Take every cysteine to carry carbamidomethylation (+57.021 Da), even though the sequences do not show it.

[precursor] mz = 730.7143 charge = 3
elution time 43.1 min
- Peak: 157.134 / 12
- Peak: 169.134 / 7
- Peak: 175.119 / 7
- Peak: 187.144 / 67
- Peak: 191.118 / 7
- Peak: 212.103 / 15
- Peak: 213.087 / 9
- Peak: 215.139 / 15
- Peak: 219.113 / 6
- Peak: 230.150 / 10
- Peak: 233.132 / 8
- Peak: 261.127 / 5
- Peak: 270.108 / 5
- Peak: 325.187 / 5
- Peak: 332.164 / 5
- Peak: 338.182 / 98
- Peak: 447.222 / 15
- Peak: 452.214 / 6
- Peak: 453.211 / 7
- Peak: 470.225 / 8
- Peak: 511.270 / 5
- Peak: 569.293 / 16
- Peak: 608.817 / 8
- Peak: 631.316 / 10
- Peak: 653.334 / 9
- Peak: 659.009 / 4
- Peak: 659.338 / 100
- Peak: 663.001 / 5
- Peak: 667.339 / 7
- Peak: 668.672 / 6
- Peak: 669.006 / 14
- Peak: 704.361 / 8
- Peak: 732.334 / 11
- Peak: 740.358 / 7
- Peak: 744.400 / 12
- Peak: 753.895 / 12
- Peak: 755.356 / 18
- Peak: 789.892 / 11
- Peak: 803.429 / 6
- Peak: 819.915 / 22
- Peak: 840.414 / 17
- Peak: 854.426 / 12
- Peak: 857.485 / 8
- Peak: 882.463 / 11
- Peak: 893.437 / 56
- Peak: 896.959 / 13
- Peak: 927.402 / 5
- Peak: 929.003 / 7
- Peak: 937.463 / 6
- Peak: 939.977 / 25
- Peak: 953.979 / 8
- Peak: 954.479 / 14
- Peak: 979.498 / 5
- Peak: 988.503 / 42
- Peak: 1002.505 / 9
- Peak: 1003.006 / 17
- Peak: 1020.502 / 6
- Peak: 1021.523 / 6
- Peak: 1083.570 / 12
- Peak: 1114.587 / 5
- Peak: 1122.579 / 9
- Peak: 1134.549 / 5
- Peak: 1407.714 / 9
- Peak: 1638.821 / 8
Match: TLPN[Deamidated]GTVVGEVTKPETIN[Deamidated]YR [near certain]
Modifications: deamidation on N4 and deamidation on N18; Formula: C96H156N24O34; Calculated mass: 2189.1216 Da; Precursor mass error: -0.2 ppm; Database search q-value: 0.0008; Order not fixed by the main ion series: T1-L2, G5-T6, G9-V11, P14-E15, T16-I17
Annotated peaks: y1 (175.119), y2 (338.182), y3 (453.211), y5 (667.339), y7 (893.437), y7++ (447.222), y8 (1021.523), y8++ (511.270), y9 (1122.579), y12 (1407.714), y12++ (704.361), y13++ (753.895), y14++ (803.429), y16++ (882.463), y17++ (939.977), y18++ (988.503), y18+++ (659.338), b2 (215.139), y18-H2O++ (979.498), a2 (187.144), internal PN[Deamidated] (213.087), internal TK (230.150), internal PN[Deamidated]G (270.108), internal PN[Deamidated]GTV (470.225), internal PN[Deamidated]GTVV (569.293)

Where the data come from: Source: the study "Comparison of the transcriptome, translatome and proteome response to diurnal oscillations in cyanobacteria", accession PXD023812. Source organism: Synechocystis sp. PCC 6803 substr. GT-I. Sample details: strain: PCC 6803 substrain GT-I; material: cells; medium: BG-11; setting: turbidostat photobioreactor, artificial day-night light regime, 7% CO2. Proteins were cut into peptides with trypsin. Precursors were fragmented using HCD; instrument: Q Exactive HF.